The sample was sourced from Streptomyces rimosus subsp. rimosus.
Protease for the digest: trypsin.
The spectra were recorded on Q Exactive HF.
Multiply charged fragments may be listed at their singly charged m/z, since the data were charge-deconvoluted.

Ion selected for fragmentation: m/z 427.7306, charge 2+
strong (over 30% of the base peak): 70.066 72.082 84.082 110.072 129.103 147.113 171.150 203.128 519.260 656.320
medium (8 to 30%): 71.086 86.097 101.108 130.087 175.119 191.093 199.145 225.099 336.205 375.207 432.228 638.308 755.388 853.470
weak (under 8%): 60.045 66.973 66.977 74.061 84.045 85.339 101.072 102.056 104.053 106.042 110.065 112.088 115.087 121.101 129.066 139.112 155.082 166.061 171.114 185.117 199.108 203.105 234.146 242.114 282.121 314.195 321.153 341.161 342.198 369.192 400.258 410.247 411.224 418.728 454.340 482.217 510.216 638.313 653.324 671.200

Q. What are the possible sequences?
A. VVHSGPMK
Probability correct: 99%
Alternatives: none

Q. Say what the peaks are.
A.
147.113  y1
375.207  y3
432.228  y4
519.260  y5
656.320  y6
755.388  y7
199.145  b2
336.205  b3
129.103  y1-H2O
130.087  y1-NH3
638.308  y6-H2O
369.192  y7-H2O^2+
171.150  a2
418.728  prec-H2O^2+
155.082  GP internal
225.099  HS internal
242.114  SGP internal
282.121  HSG internal
60.045  imm(S)
70.066  imm(P)
72.082  imm(V)
84.082  imm(K-NH3)
101.108  imm(K)
104.053  imm(M)
110.072  imm(H)